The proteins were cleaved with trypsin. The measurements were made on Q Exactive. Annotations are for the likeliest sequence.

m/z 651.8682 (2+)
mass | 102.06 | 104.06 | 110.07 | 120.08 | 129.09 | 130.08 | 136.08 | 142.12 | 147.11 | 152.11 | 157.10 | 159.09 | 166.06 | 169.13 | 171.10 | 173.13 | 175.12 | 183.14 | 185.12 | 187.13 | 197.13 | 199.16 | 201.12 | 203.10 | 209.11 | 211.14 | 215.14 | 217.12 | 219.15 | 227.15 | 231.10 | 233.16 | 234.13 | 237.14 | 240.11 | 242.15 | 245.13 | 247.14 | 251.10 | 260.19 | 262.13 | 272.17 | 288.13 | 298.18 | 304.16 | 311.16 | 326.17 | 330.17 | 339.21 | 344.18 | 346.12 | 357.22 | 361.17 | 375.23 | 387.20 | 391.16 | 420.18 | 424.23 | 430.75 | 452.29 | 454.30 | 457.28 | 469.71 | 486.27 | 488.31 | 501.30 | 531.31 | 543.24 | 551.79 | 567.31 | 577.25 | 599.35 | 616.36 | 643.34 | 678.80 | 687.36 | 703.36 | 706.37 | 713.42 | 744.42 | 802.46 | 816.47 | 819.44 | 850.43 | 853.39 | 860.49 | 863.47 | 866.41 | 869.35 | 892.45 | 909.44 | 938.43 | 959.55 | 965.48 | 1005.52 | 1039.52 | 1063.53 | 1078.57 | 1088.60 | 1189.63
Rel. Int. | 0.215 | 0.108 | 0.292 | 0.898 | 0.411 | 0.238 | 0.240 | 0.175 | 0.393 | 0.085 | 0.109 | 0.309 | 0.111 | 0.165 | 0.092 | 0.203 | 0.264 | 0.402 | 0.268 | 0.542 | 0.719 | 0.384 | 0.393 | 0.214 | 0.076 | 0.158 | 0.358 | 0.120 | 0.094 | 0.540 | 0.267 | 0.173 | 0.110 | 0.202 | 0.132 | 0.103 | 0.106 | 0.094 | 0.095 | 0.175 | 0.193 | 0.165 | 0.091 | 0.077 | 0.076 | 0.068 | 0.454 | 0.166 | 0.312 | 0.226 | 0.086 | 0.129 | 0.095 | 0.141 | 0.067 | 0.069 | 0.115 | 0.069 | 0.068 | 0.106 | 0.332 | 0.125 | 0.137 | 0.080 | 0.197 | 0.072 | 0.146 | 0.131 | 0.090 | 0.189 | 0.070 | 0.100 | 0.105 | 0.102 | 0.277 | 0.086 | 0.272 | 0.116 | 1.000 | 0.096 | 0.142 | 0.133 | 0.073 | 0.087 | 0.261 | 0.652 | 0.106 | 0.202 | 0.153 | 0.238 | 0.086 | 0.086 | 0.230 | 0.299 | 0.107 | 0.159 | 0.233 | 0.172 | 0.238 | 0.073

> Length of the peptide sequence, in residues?
The peptide has 11 residues.

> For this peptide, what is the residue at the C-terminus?
Lysine, K.

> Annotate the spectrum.
* 102.06 = E immonium
* 120.08 = F immonium
* 147.11 = y_1
* 197.13 = b_2-H2O
* 215.14 = b_2
* 326.17 = b_3-H2O
* 330.17 = int. TEV
* 339.21 = int. PQL
* 344.18 = b_3
* 375.23 = y_3
* 430.75 = y_7 2+
* 486.27 = int. FPQL
* 488.31 = y_4
* 567.31 = int. PQLLD
* 599.35 = y_5-NH3
* 616.36 = y_5
* 687.36 = b_6
* 713.42 = y_6
* 860.49 = y_7
* 959.55 = y_8
* 1088.60 = y_9
* 1189.63 = y_10

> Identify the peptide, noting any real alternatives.
LTEVFPQLLDK
Confidence: secure, 99%
Competing matches: none found

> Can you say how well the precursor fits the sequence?
Referenced to the computed m/z of 651.8688, the error is -1.0 ppm.

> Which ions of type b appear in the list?
b2, b3 and b6.

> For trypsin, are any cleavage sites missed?
The peptide contains none.